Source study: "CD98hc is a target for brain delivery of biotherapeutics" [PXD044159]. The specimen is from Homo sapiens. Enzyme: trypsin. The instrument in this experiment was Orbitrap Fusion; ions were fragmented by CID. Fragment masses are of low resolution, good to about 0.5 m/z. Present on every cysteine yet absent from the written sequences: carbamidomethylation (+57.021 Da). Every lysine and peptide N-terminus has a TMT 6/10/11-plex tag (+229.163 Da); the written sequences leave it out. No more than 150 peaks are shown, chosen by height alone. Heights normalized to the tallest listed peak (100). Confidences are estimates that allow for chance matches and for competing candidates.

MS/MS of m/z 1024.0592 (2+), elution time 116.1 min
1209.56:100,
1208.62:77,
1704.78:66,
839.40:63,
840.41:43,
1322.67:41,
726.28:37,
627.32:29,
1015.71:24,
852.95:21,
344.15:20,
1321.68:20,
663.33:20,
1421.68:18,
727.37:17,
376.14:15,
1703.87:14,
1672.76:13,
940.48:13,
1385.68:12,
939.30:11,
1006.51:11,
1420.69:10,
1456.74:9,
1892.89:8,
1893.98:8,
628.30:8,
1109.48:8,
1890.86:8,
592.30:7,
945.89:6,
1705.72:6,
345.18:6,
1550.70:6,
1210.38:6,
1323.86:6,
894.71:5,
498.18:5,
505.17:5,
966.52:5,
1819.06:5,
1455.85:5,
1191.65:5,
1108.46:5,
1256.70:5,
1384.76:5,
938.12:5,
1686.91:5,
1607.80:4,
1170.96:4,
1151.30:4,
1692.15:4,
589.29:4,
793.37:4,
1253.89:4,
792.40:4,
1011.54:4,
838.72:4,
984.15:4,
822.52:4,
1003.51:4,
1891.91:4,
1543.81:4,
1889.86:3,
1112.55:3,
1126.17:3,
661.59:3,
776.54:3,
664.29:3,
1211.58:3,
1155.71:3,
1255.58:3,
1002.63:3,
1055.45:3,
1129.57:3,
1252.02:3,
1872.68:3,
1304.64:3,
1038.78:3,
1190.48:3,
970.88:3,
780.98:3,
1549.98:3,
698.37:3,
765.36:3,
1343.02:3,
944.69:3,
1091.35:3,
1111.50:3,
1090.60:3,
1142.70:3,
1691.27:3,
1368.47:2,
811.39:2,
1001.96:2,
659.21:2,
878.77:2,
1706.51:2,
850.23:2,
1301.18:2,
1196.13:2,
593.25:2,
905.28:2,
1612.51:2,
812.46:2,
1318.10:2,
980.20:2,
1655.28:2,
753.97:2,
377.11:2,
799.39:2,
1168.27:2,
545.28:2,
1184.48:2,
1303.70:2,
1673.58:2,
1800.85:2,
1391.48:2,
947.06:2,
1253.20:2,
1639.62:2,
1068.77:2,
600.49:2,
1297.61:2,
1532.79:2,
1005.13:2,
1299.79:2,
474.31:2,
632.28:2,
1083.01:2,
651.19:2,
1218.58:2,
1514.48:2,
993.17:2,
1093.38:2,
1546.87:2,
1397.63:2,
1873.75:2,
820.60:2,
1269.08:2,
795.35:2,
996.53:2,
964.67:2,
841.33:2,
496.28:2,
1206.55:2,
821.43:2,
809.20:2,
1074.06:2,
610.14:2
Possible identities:
1) NPGEVLPTAFEASEK | almost certain
Precursor error: -0.0 ppm
Bonds covered: 12 of 14
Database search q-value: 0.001
Residues the ladder does not order: P2-G3, T8-A9
Peak labels:
b1: 344.15
y1: 376.14
y1 isotope: 377.11
b3: 498.18
y2: 505.17
y3: 592.30
y3 isotope: 593.25
b4: 627.32
b4 isotope: 628.30
y4: 663.33
y4 isotope: 664.29
a5: 698.37
b5: 726.28
b5 isotope: 727.37
y5: 792.40
a6: 811.39
b6: 839.40
b6 isotope: 840.41
y14^2: 852.95
y6: 939.30
b9-H2O: 1090.60
y8: 1111.50
y9-H2O: 1190.48
y9-NH3: 1191.65
y9: 1208.62
b10: 1255.58
y10-H2O: 1303.70
y10-NH3: 1304.64
y10: 1321.68
b11: 1384.76
y11: 1420.69
b12: 1455.85
y14-NH3: 1686.91
y14: 1703.87